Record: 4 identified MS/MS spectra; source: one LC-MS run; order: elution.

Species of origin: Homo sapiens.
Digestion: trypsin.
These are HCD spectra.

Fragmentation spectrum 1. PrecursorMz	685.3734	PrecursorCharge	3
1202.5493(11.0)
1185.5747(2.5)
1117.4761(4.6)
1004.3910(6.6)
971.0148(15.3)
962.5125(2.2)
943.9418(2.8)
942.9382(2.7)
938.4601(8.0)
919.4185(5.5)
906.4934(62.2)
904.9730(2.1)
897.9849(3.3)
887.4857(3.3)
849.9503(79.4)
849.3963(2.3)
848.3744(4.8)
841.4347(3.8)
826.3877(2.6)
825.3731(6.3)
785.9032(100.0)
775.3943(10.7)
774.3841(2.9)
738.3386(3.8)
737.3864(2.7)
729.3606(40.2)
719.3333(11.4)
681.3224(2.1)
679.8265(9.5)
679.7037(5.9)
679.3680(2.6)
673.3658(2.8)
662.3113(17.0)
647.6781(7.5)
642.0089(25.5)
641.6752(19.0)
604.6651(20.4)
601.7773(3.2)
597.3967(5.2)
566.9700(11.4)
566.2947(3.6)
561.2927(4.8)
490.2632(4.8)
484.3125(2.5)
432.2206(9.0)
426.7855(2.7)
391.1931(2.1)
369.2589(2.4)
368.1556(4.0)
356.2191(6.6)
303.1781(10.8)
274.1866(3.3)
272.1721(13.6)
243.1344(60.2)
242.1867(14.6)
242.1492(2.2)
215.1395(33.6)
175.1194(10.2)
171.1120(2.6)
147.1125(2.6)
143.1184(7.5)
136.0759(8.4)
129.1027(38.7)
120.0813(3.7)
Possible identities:
- IEIKIVRPWAEGTEEGAR (confidence 99%)
Chemical formula: C91H148N26O28
Calculated mass: 2053.0956 Da
Backbone bonds with an ion: 14 of 17
Stretches of unproven order: P8-W9, T13-E14, G16-A17
Fragment annotation: 175.12 [y1], 215.14 [a2], 242.19 [internal IK], 243.13 [b2], 303.18 [y3], 356.22 [b3], 369.26 [internal IVR], 426.79 [b7^2], 432.22 [y4], 484.31 [b4], 566.97 [y15^3], 597.40 [b5], 601.78 [y11^2], 604.67 [y16^3], 647.68 [y17^3], 662.31 [y6], 679.37 [precursor-H2O^3], 679.70 [precursor-NH3^3], 679.83 [y12^2], 719.33 [y7], 729.36 [y13^2], 785.90 [y14^2], 841.43 [y15-NH3^2], 848.37 [y8], 849.95 [y15^2], 897.98 [y16-NH3^2], 906.49 [y16^2], 919.42 [y9], 971.01 [y17^2], 1202.55 [y11]

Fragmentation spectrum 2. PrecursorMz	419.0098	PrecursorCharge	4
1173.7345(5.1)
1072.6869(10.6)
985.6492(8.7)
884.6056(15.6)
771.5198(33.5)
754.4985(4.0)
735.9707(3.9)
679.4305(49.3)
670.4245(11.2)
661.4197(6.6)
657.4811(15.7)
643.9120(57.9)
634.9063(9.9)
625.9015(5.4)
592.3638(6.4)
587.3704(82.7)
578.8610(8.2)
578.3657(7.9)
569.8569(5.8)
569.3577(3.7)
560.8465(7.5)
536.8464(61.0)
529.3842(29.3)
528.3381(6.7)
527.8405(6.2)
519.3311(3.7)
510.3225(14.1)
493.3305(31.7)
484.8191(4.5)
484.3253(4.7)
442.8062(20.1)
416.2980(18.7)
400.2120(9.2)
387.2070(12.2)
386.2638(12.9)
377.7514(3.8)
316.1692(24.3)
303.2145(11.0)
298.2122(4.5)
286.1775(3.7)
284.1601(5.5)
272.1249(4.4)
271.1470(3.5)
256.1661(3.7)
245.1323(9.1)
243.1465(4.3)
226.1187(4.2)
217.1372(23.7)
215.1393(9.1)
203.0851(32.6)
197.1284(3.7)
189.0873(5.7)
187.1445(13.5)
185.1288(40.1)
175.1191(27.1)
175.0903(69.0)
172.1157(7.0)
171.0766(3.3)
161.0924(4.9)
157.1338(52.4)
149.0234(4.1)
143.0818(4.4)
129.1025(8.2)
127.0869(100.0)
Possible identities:
- AMLALTSTLNKLIKR (confidence 99%)
Chemical formula: C74H137N21O20S
Calculated mass: 1672.0069 Da
Backbone bonds with an ion: 13 of 14
Stretches of unproven order: A1-M2
Fragment annotation: 157.13 [internal LA-CO], 161.09 [internal TS-CO], 171.08 [internal TS-H2O], 175.09 [a2], 175.12 [y1], 185.13 [internal LA], 187.14 [internal LT-CO], 189.09 [internal TS], 197.13 [internal LT-H2O], 203.09 [b2], 215.14 [internal LT], 217.14 [internal ML-CO], 243.15 [internal NK], 245.13 [internal ML], 286.18 [internal ALT], 298.21 [internal LAL], 303.21 [y2], 316.17 [b3], 377.75 [y6-NH3^2], 386.26 [y6^2], 387.21 [b4], 416.30 [y3], 442.81 [y7^2], 484.33 [y8-H2O^2], 484.82 [y8-NH3^2], 493.33 [y8^2], 527.84 [y9-H2O^2], 528.34 [y9-NH3^2], 529.38 [y4], 536.85 [y9^2], 578.37 [y10-H2O^2], 578.86 [y10-NH3^2], 587.37 [y10^2], 634.91 [y11-H2O^2], 643.91 [y11^2], 657.48 [y5], 670.42 [y12-H2O^2], 679.43 [y12^2], 735.97 [y13^2], 754.50 [y6-NH3], 771.52 [y6], 884.61 [y7], 985.65 [y8], 1072.69 [y9], 1173.73 [y10]

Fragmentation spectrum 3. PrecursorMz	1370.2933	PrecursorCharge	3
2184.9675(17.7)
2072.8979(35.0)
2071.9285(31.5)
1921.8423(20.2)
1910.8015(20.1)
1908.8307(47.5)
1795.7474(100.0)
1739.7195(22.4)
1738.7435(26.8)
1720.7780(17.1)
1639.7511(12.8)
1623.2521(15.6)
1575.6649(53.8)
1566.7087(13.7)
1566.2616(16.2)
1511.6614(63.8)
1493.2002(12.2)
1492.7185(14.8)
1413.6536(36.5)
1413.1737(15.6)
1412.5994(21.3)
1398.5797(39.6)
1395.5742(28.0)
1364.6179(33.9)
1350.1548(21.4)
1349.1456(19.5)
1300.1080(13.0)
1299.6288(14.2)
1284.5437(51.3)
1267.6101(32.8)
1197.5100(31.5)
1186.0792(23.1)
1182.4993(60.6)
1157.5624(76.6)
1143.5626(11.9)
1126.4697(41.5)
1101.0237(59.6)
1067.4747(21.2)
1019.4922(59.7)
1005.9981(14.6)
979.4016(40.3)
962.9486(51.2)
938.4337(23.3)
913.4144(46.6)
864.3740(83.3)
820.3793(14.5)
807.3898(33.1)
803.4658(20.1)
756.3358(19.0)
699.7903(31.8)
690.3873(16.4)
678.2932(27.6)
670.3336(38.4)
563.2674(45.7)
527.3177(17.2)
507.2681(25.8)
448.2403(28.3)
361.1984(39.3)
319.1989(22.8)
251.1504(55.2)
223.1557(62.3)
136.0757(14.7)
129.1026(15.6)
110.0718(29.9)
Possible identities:
- HIQQYHMEDSEIKGEVLYLGYYQSAFDWDDETAK (confidence 99%)
Chemical formula: C185H262N44O61S
Calculated mass: 4107.8473 Da
Backbone bonds with an ion: 27 of 33
Stretches of unproven order: H1-I2, S10-E11, G14-E15, T32-K34
Fragment annotation: 110.07 [imm. H], 129.10 [y1-H2O], 136.08 [imm. Y], 223.16 [a2], 251.15 [b2], 319.20 [y3], 361.20 [b3-H2O], 448.24 [y4], 507.27 [b4], 563.27 [y5], 670.33 [b5], 678.29 [y6], 699.79 [b11^2], 756.34 [b12^2], 807.39 [b6], 820.38 [b13^2], 864.37 [y7], 913.41 [b15^2], 938.43 [b7], 962.95 [b16^2], 979.40 [y8], 1019.49 [b17^2], 1067.47 [b8], 1101.02 [b18^2], 1126.47 [y9], 1157.56 [b19^2], 1182.50 [b9], 1186.08 [b20^2], 1197.51 [y10], 1267.61 [b21^2], 1284.54 [y11], 1349.15 [b22^2], 1364.62 [precursor-NH3^3], 1395.57 [y12-NH3], 1398.58 [b11], 1412.60 [y12], 1413.17 [b23^2], 1511.66 [b12], 1575.66 [y13], 1623.25 [b27^2], 1639.75 [b13], 1738.74 [y14], 1795.75 [y15], 1908.83 [y16], 2184.97 [y18]

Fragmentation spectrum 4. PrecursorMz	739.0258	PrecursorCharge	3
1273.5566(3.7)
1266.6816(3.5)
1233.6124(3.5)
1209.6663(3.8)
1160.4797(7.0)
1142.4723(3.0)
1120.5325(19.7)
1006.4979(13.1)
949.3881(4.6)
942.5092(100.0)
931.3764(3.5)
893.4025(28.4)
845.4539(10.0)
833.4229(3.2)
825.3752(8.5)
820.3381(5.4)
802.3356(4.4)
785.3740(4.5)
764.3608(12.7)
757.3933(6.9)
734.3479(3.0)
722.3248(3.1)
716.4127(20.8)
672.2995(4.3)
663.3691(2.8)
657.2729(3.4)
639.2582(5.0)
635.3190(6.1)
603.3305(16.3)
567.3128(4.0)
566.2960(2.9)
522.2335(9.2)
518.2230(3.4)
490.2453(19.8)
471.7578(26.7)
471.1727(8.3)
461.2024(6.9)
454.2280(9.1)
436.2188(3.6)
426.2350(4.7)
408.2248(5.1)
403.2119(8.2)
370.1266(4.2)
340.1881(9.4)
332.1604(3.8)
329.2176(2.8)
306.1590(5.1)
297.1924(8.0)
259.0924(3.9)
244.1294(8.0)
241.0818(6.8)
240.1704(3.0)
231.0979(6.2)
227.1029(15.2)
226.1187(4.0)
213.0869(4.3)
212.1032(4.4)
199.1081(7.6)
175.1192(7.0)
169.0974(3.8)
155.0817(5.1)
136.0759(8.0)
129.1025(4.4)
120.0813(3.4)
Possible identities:
- EEETPAYQ(deam)GPGIPELLSPMR (confidence 99%)
Chemical formula: C97H151N23O34S
Calculated mass: 2214.0515 Da
Backbone bonds with an ion: 14 of 19
Stretches of unproven order: E3-A6, P10-G11
Fragment annotation: 136.08 [imm. Y], 155.08 [internal GP], 169.10 [internal PA], 175.12 [y1], 199.11 [internal TP], 212.10 [internal GPG], 227.10 [internal PE], 231.10 [a2], 241.08 [b2-H2O], 259.09 [b2], 306.16 [y2], 332.16 [internal PAY], 340.19 [internal IPE], 370.13 [b3-H2O], 403.21 [y3], 461.20 [internal PAYQ(deam)], 471.17 [b4-H2O], 471.76 [y8^2], 490.25 [y4], 518.22 [internal PAYQ(deam)G], 603.33 [y5], 639.26 [b6-H2O], 657.27 [b6], 716.41 [y6], 820.34 [b7], 845.45 [y7], 931.38 [b8-H2O], 942.51 [y8], 949.39 [b8], 1142.47 [b11-H2O], 1160.48 [b11], 1209.67 [y11], 1266.68 [y12], 1273.56 [b12]